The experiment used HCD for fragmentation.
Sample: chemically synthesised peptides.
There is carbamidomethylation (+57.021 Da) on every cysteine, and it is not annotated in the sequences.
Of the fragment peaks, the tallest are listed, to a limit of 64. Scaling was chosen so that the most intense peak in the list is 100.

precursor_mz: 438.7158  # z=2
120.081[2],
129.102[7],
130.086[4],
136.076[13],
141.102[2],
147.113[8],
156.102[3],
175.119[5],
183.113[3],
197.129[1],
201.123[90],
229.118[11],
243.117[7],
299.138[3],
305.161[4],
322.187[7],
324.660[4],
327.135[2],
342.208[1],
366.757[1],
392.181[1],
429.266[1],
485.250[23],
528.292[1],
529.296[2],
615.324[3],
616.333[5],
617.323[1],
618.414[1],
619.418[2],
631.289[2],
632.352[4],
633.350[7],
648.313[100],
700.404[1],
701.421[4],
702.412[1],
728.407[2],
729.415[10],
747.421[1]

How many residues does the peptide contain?
6 residues.

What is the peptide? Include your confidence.
#1 DIYYFR - 0.85

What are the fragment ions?
imm(F) (120.081); imm(Y) (136.076); y1 (175.119); a2 (201.123); b2 (229.118); internal YY-28 (299.138); y2-17 (305.161); y2 (322.187); y4(2+) (324.660); internal YY (327.135); b3 (392.181); y3 (485.250); y4-17 (631.289); y4 (648.313)